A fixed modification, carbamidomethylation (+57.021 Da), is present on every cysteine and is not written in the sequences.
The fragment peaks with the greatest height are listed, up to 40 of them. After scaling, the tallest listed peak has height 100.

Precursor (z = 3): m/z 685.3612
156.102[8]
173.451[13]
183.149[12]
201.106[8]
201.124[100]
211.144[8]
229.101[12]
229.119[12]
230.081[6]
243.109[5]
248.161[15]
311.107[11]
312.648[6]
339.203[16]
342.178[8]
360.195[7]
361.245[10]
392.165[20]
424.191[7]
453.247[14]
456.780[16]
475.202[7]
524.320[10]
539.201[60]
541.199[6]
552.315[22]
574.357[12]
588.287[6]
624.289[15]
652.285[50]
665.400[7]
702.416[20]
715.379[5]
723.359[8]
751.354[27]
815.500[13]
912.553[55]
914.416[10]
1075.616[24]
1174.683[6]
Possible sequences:
* DIPMYM(ox)IVYPLQNVITK (0.55)
* DIPM(ox)YMIVYPLQNVITK (0.45)
These differ only in where the modification sits.
Protein match: ABC transporter, substrate-binding protein, family 5 (oppA3, D5RBV3) | Residues: 472-488 | Organism: Fusobacterium nucleatum | Neutral mass: 2053.062 Da
Fragment assignments (first sequence): 183.149 (internal IP-CO) | 201.106 (internal PM-CO) | 201.124 (a(2)) | 211.144 (internal IP) | 229.101 (internal PM) | 229.119 (b(2)) | 243.109 (internal QN) | 248.161 (y(2)) | 311.107 (internal YM(ox)) | 339.203 (internal PLQ) | 342.178 (internal QNV) | 360.195 (internal M(ox)IV) | 361.245 (y(3)) | 392.165 (internal PMY) | 424.191 (internal YM(ox)I) | 453.247 (internal PLQN) | 456.780 (y(8)++) | 539.201 (internal PMYM(ox)) | 552.315 (internal PLQNV) | 574.357 (y(5)) | 652.285 (internal PMYM(ox)I) | 665.400 (internal PLQNVI) | 702.416 (y(6)) | 751.354 (internal PMYM(ox)IV) | 815.500 (y(7)) | 912.553 (y(8)) | 1075.616 (y(9)) | 1174.683 (y(10))

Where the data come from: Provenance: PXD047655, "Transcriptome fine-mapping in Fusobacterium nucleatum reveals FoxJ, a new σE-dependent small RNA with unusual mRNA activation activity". The sample was prepared from Fusobacterium nucleatum subsp. nucleatum ATCC 23726. Experimental condition: strain: ATCC 23726; material: cells; genome: NZ_CP028109.1. Enzyme: trypsin. Note that the data were acquired on Orbitrap Fusion with HCD fragmentation.